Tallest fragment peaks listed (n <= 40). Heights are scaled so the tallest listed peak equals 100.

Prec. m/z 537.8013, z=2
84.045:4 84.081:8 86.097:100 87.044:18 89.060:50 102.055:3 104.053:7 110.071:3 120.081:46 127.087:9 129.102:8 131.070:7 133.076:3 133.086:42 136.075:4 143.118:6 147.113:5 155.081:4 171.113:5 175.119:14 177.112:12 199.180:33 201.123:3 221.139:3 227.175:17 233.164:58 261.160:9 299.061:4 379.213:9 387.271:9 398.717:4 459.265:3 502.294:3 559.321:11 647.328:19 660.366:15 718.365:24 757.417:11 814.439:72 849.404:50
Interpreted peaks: 175.119 -> y1 +R | 387.271 -> y3 +VI | 502.294 -> y4 +D | 559.321 -> y5 +G | 660.366 -> y6 +T | 757.417 -> y7 +P | 379.213 -> y7²⁺ | 814.439 -> y8 +G | 261.160 -> b2 +FI | 398.717 -> y8-H2O²⁺ | 233.164 -> a2 | 127.087 -> GP-CO internal | 143.118 -> IG-CO internal | 155.081 -> GP internal | 171.113 -> IG internal | 86.097 -> imm(L/I) | 120.081 -> imm(F)
Match: FIGPTGDVIR (prob. 99%)
Mods: none
Precursor mass error: +1.0 ppm
Explained intensity: 54%
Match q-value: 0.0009
Protein match: Biotin carboxylase (accC, E6MHW6)
Position in protein: 102-111
Neutral mass: 1073.588 Da

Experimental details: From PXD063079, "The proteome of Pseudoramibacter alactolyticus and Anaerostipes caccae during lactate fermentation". Species in the dataset: Anaerostipes caccae and Pseudoramibacter alactolyticus. Conditions of this sample: material: cells; time: mid-exponential phase. The digestion used trypsin. MS/MS on Q Exactive, fragmentation by HCD.